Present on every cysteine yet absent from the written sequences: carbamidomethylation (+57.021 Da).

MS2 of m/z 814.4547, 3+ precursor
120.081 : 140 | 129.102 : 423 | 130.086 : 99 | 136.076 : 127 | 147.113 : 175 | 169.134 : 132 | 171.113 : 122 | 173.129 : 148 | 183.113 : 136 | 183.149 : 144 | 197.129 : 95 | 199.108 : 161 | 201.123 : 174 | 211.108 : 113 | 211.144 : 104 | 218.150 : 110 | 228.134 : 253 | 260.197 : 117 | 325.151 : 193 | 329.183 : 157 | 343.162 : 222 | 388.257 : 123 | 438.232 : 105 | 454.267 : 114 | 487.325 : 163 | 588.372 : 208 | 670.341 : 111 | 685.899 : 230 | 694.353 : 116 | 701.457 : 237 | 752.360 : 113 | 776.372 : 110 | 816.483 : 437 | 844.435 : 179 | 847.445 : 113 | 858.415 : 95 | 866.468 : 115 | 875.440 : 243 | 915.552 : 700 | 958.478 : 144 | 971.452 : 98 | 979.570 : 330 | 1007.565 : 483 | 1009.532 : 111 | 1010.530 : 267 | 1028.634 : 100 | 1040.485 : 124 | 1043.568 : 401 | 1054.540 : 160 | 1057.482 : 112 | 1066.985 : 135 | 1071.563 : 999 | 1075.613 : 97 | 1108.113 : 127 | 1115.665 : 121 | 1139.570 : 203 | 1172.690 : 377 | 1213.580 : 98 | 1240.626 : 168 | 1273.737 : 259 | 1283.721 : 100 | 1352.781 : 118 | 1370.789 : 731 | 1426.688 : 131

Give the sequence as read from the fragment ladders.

The precursor sits at m/z 814.4547 with charge 3+, so the neutral mass is 2440.342 Da.

The y-ion series, read from the C-terminus, with a start of 19.018 (water plus a proton):
y1 147.113: +128.095 = K
y2 260.197: +113.084 = L/I
y3 388.257: +128.060 = Q
y4 487.325: +99.068 = V
y5 588.372: +101.047 = T
y6 701.457: +113.085 = L/I
y7 816.483: +115.026 = D
y8 915.552: +99.069 = V
y9 1028.634: +113.082 = L/I
y10 1115.665: +87.031 = S
y11 1172.690: +57.025 = G
y12 1273.737: +101.047 = T
y13 1370.789: +97.052 = P
MH+ exceeds the last y ion by 1070.56, corresponding to an open gap

We read the b series from the N-terminus, starting from a proton (1.007):
b2 228.134: +227.127 = perhaps A + R, or L/I + N, or Q + V (order unknown)
b? 776.372: +548.238 = an open gap
b? 875.440: +99.068 = V
b? 1071.563: +196.123 = perhaps P + V (order unknown)

Combined: <gap 227.127><gap 548.238>V<gap 196.123>PTGSLVDLTVQLK. These steps give only the mass of each gap. L is written for L/I.

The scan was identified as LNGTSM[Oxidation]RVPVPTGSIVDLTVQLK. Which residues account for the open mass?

- LN: calculated 227.127, observed 227.127
- GTSM[Oxidation]R: calculated 548.238, observed 548.238
- PV: calculated 196.121, observed 196.123
The peptide's calculated mass is 2440.336 Da.

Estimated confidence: confident, 99%
Ion assignments:
mz,ion
147.11,y1
260.20,y2
388.26,y3
487.33,y4
588.37,y5
701.46,y6
816.48,y7
915.55,y8
1028.63,y9
1115.67,y10
1172.69,y11
1273.74,y12
1370.79,y13
685.90,y13^2
228.13,b2
776.37,b7
875.44,b8
1071.56,b10
129.10,y1-18
130.09,y1-17
1352.78,y13-18
211.11,b2-17
858.42,b8-17
1007.57,b10-64
1054.54,b10-17
847.45,a8
1043.57,a10
169.13,internal VP-28
171.11,internal PT-28
173.13,internal SI-28
183.11,internal SI-18
197.13,internal VP
199.11,internal PT
201.12,internal SI
329.18,internal TVQ
343.16,internal PTGS